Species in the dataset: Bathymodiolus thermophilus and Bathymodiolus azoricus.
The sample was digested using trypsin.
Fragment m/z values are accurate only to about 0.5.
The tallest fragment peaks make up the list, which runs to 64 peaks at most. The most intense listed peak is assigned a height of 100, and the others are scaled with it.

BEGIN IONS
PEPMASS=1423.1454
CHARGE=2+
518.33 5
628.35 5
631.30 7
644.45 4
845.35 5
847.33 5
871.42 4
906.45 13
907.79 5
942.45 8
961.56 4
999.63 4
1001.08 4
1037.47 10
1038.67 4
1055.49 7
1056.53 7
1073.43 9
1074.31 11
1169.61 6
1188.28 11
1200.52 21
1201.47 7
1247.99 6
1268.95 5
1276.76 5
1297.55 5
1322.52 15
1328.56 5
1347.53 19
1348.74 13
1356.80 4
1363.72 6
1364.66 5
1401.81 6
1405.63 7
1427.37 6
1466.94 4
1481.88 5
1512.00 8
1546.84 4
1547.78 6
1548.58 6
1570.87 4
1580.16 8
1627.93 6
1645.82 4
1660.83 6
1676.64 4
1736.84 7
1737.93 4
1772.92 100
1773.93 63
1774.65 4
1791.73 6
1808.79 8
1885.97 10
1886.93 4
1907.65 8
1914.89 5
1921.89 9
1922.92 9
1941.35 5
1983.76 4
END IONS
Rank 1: AILDGEMDDLPEQAFYMMGSIDEVR
Probability correct: 99%
PTMs: none | Elemental formula: C122H189N29O43S3 | Theoretical neutral mass: 2844.2656 Da | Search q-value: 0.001
Peak identities: 518.33 y4+, 631.30 y5+, 906.45 y8+, 1037.47 y9+, 1200.52 y10+, 1347.53 y11+, 1546.84 y13+, 1772.92 y15+, 1885.97 y16+, 1001.08 y17++, 1188.28 y20++, 845.35 b8+, 1073.43 b10+, 1645.82 b15+, 1808.79 b16+, 942.45 b9-H2O+, 1055.49 b10-H2O+, 1791.73 b16-NH3+, 1921.89 b17-H2O+, 1322.52 y23-H2O++ or y23-NH3++, 1201.47 y10+ 13C, 1773.93 y15+ 13C, 1886.93 y16+ 13C, 1922.92 b17-H2O+ 13C